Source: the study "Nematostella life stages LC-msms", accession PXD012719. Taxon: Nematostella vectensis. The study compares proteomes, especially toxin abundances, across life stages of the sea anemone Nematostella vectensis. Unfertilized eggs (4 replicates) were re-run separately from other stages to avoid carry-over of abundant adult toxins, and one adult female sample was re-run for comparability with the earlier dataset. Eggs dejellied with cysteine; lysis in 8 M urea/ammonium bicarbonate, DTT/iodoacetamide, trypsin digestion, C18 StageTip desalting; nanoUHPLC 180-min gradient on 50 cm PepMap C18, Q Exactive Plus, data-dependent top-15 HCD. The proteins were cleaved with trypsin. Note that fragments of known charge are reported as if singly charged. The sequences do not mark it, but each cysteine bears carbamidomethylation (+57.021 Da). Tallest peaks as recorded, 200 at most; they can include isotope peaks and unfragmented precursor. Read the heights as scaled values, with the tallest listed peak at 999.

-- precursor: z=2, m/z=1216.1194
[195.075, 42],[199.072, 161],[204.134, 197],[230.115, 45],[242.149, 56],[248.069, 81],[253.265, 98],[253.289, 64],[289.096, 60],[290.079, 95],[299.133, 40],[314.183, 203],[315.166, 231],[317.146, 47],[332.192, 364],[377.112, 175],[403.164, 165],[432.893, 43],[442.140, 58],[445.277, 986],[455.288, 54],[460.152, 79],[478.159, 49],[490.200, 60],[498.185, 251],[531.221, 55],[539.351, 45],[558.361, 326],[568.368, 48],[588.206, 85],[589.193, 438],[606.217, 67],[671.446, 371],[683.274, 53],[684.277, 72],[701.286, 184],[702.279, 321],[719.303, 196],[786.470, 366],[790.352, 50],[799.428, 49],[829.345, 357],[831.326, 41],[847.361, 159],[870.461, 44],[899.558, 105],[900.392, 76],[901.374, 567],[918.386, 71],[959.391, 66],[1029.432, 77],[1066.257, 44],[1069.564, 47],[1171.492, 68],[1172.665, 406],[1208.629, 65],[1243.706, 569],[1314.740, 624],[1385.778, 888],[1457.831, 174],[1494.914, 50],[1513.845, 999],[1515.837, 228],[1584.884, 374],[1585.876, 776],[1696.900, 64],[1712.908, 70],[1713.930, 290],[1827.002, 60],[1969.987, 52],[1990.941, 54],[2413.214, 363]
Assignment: QTSCELQAGAAAACLLDLIIQGK
Match probability: 99%
PTMs: only the fixed ones
Chemical formula: C102H175N29O35S2
Explained intensity: 75%
Bonds covered: 17 of 22
Measured neutral mass: 2430.224 Da
Order not fixed by the main ion series: Q1-T2, C4-E5, G9-A10, C14-L15, G22-K23
Fragment assignments: [(1513.845, "y15"), (445.277, "y4"), (1385.778, "y13"), (1314.740, "y12"), (1243.706, "y11"), (901.374, "b8-NH3"), (589.193, "b5-NH3"), (1172.665, "y10"), (1584.884, "y16"), (671.446, "y6"), (786.470, "y7"), (332.192, "y3"), (829.345, "b7-H2O"), (558.361, "y5"), (702.279, "b6-NH3"), (315.166, "y3-NH3"), (314.183, "y3-H2O"), (204.134, "y2"), (719.303, "b6"), (701.286, "b6-H2O"), (377.112, "int SCE"), (403.164, "int CEL"), (847.361, "b7"), (899.558, "y8"), (290.079, "int CE"), (588.206, "b5-H2O"), (248.069, "int SC"), (460.152, "b4-NH3"), (1029.432, "b10-NH3"), (900.392, "b8-H2O"), (918.386, "b8"), (1171.492, "b12-NH3"), (606.217, "b5"), (490.200, "int SCEL"), (242.149, "int LQ"), (531.221, "int CELQ"), (455.288, "int LLDL"), (478.159, "int TSCE"), (317.146, "b3"), (230.115, "b2"), (299.133, "b3-H2O")]